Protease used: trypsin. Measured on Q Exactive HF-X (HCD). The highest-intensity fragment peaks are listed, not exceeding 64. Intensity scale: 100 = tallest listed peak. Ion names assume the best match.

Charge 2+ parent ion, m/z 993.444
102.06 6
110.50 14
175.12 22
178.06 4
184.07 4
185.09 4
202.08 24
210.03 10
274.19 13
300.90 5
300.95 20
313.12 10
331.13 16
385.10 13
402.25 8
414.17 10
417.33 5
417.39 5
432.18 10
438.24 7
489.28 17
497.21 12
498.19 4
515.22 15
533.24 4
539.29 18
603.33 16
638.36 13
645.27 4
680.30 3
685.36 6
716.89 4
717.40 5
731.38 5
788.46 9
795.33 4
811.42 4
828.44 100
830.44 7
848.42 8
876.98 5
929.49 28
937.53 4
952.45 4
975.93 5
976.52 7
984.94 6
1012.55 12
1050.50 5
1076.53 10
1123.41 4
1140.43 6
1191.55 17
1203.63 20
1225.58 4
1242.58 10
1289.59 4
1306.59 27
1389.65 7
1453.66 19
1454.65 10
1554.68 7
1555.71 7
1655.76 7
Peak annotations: y7 828.44, y8 929.49, y11 1306.59, b2 202.08, y1 175.12, y12 1453.66, y10 1191.55, y4 489.28, y5 603.33, b3 331.13, b5-H2O 515.22, y2 274.19, y11-CH4SO 1242.58, b4 432.18, b3-H2O 313.12, y9 1076.53, b4-H2O 414.17, y3 402.25, y14 1655.76, y12-CH4SO 1389.65, y13 1554.68, Imm-E 102.06, b10-H2O 1140.43, precursor-NH3²⁺ 984.94, y6 731.38, b7 795.33, y7-NH3 811.42, b2-H2O 184.07, b5 533.24, b6 680.30
Top hit: NSETTFDDM[Oxidation]TPQNSQVR
Confidence: 0.99
Close rivals: none found
Formula: C79H124N24O34S; Backbone bonds with an ion: 15 of 16; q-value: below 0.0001; From protein: 6-phospho-beta-glucosidase (KII88_03065, A0AB35FY45); Residues: 322-338; Taxon: Leuconostoc gelidum; Neutral mass: 1984.873 Da; Residues whose order the peaks leave open: N1-S2